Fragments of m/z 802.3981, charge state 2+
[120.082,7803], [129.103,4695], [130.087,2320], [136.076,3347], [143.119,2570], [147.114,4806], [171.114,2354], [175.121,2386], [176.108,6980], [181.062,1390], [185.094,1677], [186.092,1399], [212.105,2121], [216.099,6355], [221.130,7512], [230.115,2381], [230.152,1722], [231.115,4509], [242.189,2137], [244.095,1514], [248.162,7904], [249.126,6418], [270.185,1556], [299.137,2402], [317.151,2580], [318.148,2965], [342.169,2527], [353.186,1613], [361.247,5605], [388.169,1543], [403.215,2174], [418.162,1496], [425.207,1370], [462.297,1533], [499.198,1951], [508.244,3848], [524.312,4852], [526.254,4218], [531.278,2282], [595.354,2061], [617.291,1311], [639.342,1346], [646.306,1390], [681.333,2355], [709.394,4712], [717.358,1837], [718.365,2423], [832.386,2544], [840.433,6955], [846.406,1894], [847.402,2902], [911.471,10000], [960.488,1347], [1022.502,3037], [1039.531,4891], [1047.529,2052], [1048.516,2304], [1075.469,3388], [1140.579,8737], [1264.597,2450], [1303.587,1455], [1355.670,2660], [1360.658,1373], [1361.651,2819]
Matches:
1) FTSQTQAMNAYITK (prob. 0.99)
Modifications: none
Calculated monoisotopic mass: 1602.7712 Da
Intensity explained: 58%
Bond coverage: 11 of 13
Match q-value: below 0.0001
Neutral mass: 1602.782 Da
Ions assigned:
911.471 → y8+
1140.579 → y10+
248.162 → y2+
120.082 → imm F
221.130 → a2+
840.433 → y7+
249.126 → b2+
216.099 → internal-SQ
361.247 → y3+
1039.531 → y9+
524.312 → y4+
147.114 → y1+
709.394 → y6+
129.103 → y1-H2O+
231.115 → b2-H2O+
136.076 → imm Y
1022.502 → y9-NH3+
318.148 → b3-H2O+
1355.670 → y12+
230.115 → internal-QT
130.087 → y1-NH3+
212.105 → internal-QT-H2O
595.354 → y5+
230.152 → y2-H2O+
388.169 → internal-AMNA

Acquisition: The biological source of the sample is Arabidopsis thaliana. Sample details: strain: Col-0; genotype: wild type; material: seedlings (cotyledons); treatment: lincomycin; time: 6 days after sowing; extract: soluble protein fraction. Digestion enzyme: trypsin. The mass spectrometer was Q Exactive.